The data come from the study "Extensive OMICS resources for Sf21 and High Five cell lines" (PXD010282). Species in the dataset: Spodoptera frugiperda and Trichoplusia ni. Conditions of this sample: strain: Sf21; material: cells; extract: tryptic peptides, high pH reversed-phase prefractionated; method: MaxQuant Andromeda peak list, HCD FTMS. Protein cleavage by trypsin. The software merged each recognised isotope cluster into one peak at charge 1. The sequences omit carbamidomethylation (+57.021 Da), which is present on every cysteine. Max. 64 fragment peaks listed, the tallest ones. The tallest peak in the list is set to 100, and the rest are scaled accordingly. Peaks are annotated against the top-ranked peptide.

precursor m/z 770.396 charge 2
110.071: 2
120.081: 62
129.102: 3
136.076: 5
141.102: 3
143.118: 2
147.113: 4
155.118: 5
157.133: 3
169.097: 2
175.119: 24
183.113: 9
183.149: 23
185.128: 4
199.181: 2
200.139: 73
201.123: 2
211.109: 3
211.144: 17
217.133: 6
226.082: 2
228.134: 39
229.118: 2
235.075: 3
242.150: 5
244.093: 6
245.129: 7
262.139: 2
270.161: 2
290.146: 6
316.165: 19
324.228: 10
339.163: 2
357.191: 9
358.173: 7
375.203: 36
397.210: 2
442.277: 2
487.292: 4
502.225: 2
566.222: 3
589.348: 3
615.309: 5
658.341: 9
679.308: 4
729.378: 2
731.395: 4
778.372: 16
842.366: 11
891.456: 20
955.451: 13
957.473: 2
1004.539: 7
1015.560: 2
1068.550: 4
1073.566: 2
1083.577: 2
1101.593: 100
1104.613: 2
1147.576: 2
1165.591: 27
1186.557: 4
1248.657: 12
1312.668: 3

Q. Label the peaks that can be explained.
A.
  1101.593 y9-CH4SO
  200.139 a2
  120.081 immonium F
  228.134 b2
  375.203 b3
  1165.591 y9
  175.119 y1
  183.149 int(PI-CO)
  891.456 y7-CH4SO
  211.144 int(PI)
  778.372 y6-CH4SO
  955.451 y7
  1248.657 y10-CH4SO
  842.366 y6
  324.228 int(PIL)
  357.191 b3-H2O
  1004.539 y8-CH4SO
  245.129 int(FP)
  358.173 b3-NH3
  217.133 int(FP-CO)
  290.146 y2
  136.076 immonium Y
  615.309 y5-CH4SO
  679.308 y5
  487.292 int(PILY)
  211.109 b2-NH3
  1312.668 y10
  566.222 y4
  502.225 y4-CH4SO
  1147.576 y9-H2O

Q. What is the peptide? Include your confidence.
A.
1. NLFPILYLM(ox)EDR, probability 0.99

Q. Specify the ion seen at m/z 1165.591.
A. m/z 1165.591 is labelled y9, which refers to the last 9 residues (PILYLMEDR), charge 1+.

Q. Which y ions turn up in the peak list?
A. y1, y2, y4, y5, y6, y7, y9 and y10.

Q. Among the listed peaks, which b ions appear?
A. b2 and b3.